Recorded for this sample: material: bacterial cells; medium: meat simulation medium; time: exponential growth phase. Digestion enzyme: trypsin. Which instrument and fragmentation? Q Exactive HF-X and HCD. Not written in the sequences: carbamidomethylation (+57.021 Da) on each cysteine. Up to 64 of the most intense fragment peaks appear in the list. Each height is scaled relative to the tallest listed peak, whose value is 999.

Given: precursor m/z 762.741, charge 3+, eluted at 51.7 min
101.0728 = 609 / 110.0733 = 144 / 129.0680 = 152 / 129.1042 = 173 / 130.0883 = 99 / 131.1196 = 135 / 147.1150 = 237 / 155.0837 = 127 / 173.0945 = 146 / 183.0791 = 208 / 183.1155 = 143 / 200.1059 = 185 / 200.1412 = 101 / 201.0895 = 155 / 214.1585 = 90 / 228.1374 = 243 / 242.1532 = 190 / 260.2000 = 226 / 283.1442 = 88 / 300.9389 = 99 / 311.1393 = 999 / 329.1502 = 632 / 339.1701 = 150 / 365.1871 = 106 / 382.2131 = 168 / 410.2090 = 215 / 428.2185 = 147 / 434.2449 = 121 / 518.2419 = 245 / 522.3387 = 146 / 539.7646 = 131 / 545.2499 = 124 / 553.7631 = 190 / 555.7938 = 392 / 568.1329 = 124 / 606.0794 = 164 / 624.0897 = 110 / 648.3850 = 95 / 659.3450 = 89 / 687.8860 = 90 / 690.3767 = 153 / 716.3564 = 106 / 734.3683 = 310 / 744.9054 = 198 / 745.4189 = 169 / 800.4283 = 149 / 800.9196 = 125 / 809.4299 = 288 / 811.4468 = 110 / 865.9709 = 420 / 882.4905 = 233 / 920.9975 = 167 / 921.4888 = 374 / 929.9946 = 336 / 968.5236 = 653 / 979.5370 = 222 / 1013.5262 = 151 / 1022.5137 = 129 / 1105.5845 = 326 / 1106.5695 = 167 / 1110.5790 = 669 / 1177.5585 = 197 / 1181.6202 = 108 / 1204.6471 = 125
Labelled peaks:
| m/z | ion |
|---|---|
| 147.1150 | y1 +K |
| 260.2000 | y2 +L |
| 522.3387 | y4 +YV |
| 800.4283 | y6 +YD |
| 968.5236 | y8 +PA |
| 1105.5845 | y9 +H |
| 1204.6471 | y10 +V |
| 687.8860 | y12²⁺ +GL |
| 744.9054 | y13²⁺ +N |
| 809.4299 | y14²⁺ +E |
| 865.9709 | y15²⁺ +I |
| 929.9946 | y16²⁺ +Q |
| 979.5370 | y17²⁺ +V |
| 201.0895 | b2 +EA |
| 329.1502 | b3 +Q |
| 428.2185 | b4 +V |
| 1181.6202 | b11 |
| 129.1042 | y1-H2O |
| 130.0883 | y1-NH3 |
| 800.9196 | y14-NH3²⁺ |
| 920.9975 | y16-H2O²⁺ |
| 921.4888 | y16-NH3²⁺ |
| 183.0791 | b2-H2O |
| 311.1393 | b3-H2O |
| 410.2090 | b4-H2O |
| 173.0945 | a2 |
| 200.1059 | internal AQ |
| 200.1412 | internal QV-CO |
| 214.1585 | internal QI-CO |
| 228.1374 | internal QV |
| 242.1532 | internal QI |
| 101.0728 | imm(Q) |
| 110.0733 | imm(H) |
Sequence: EAQVQIENGLVHPAYDYVLK (secure, 99%)
Chemical formula: C104H160N26O32
Intensity explained: 61%
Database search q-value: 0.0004
Protein: Glycine--tRNA ligase alpha subunit (glyQ, A0AAW8R830)
Organism: Carnobacterium divergens
Neutral mass: 2285.201 Da
Likely interfering peptide: ANSGHPGLPMGAAPM[+15.9949]AYTLWTK, charge 3, m/z 763.05; its peaks: y3 434.2449, y5 648.3850, b8 734.3683, y6 811.4468